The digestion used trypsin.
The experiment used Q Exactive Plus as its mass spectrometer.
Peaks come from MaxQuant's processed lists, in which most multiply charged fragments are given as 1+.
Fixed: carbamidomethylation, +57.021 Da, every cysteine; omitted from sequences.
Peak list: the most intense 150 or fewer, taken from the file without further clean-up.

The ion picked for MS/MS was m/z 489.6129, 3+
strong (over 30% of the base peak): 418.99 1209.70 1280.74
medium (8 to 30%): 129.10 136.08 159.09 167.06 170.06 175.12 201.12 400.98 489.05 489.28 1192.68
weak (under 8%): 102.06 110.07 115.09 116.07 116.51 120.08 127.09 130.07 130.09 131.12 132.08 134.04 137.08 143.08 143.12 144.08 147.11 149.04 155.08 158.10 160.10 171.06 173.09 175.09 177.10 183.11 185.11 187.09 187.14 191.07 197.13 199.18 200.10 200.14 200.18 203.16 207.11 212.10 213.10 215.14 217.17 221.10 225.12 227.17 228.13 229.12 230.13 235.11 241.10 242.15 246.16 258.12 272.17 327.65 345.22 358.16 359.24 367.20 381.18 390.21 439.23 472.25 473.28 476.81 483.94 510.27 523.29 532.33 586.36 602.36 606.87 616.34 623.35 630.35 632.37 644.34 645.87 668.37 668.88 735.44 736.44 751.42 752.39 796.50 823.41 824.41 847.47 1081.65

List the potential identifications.
- WAQERPLINLAR (99%)

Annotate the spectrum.
1280.74 y11, 1209.70 y10, 159.09 W immonium, 1192.68 y10-NH3, 175.12 y1, 1081.65 y9, 796.50 y7, 473.28 y4, 230.13 a2, 158.10 y1-NH3, 476.81 y8^2, 483.94 prec-NH3^3, 258.12 b2, 160.10 W immonium isotope, 246.16 y2, 586.36 y5, 102.06 E immonium, 632.37 y11-NH3^2, 359.24 y3, 532.33 y9-H2O^2, 327.65 b5-NH3^2

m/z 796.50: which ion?
That's y7 at m/z 796.50, in other words the last 7 residues (PLINLAR), charge 1+.

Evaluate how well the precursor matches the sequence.
A theoretical m/z of 489.6124 puts the error at +1.0 ppm.